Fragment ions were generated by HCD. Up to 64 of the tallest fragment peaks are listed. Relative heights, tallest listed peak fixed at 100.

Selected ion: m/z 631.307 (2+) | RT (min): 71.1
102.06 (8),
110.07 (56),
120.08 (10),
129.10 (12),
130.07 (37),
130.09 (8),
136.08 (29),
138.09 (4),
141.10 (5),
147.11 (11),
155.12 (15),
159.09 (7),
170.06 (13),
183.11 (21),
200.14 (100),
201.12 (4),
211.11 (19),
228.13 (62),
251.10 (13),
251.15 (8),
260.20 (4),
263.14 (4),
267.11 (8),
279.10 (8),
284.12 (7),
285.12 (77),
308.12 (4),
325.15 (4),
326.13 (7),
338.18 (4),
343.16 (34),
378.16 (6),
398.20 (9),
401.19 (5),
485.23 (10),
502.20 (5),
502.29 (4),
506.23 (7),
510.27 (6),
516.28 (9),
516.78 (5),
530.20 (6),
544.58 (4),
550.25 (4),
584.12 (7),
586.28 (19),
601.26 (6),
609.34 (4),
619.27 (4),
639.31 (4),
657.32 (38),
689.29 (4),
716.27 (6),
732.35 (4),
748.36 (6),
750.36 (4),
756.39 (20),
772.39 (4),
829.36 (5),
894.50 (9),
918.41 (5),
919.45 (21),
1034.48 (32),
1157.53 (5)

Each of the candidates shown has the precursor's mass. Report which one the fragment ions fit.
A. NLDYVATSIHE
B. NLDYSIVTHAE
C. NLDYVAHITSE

A, sequence NLDYVATSIHE.

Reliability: 99%
Peak identities: imm(E) (102.06), imm(H) (110.07), imm(Y) (136.08), internal SI-H2O (183.11), a2 (200.14), internal SI (201.12), b2-NH3 (211.11), b2 (228.13), internal DY-CO (251.10), internal IH (251.15), internal YV (263.14), y2-H2O (267.11), internal DY (279.10), y2 (285.12), b3-H2O (325.15), b3-NH3 (326.13), internal SIH (338.18), b3 (343.16), internal DYV (378.16), y3 (398.20), y4 (485.23), b4 (506.23), y5 (586.28), y6-H2O (639.31), y6 (657.32), y7 (756.39), y8 (919.45), y9 (1034.48)